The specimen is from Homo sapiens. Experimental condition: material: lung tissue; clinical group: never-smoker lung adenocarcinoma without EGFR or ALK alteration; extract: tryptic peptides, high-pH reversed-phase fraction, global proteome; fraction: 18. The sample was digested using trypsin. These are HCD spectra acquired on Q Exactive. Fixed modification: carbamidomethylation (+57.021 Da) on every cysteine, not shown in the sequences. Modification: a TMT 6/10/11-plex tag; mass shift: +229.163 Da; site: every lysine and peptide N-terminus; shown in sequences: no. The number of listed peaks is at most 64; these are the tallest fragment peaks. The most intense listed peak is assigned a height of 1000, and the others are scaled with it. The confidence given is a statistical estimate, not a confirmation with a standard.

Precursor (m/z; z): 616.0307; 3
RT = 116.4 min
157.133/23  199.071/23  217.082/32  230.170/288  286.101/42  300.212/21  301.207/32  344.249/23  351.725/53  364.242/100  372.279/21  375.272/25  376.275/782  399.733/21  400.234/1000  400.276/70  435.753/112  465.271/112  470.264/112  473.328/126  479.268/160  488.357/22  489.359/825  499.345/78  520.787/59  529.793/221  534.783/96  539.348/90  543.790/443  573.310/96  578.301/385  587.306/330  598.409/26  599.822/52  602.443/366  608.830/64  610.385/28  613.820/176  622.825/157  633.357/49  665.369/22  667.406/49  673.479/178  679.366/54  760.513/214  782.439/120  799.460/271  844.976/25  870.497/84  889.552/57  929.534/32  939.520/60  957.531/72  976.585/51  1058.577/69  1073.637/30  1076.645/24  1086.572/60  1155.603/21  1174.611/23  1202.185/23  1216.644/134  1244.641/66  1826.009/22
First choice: RAVAGDASESALLK - secure
Mods: only the fixed ones | Monoisotopic mass: 1845.0726 Da | Bond coverage: 8 of 13 | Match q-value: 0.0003 | Protein match: Sodium/potassium-transporting ATPase subunit alpha-1 (ATP1A1, P05023) | Neutral mass: 1845.070 Da | Order not shown by the fragments: R1-D6
Assigned peaks:
157.133/23(unknown)  199.071/23(int. SE-H2O)  217.082/32(int. SE)  230.170/288(intact tag)  286.101/42(unknown)  300.212/21(unknown)  301.207/32(unknown)  344.249/23(unknown)  351.725/53(unknown)  364.242/100(unknown)  372.279/21(unknown)  375.272/25(unknown)  376.275/782(y1)  399.733/21(unknown)  400.234/1000(b6++)  400.276/70(unknown)  435.753/112(b7++)  465.271/112(unknown)  470.264/112(b8-H2O++)  473.328/126(unknown)  479.268/160(b8++)  488.357/22(unknown)  489.359/825(y2)  499.345/78(unknown)  520.787/59(unknown)  529.793/221(unknown)  534.783/96(b9-H2O++)  539.348/90(b3-NH3)  543.790/443(b9++)  573.310/96(y9-NH3++)  578.301/385(b10-H2O++)  587.306/330(b10++)  598.409/26(unknown)  599.822/52(unknown)  602.443/366(y3)  608.830/64(unknown)  610.385/28(b4-NH3)  613.820/176(b11-H2O++)  622.825/157(b11++)  633.357/49(unknown)  665.369/22(unknown)  667.406/49(b5-NH3)  673.479/178(y4)  679.366/54(b12++)  760.513/214(y5)  782.439/120(b6-NH3)  799.460/271(b6)  844.976/25(unknown)  870.497/84(b7)  889.552/57(y6)  929.534/32(a8)  939.520/60(b8-H2O)  957.531/72(b8)  976.585/51(y7)  1058.577/69(a9)  1073.637/30(unknown)  1076.645/24(unknown)  1086.572/60(b9)  1155.603/21(b10-H2O)  1174.611/23(unknown)  1202.185/23(unknown)  1216.644/134(a11)  1244.641/66(b11)  1826.009/22(unknown)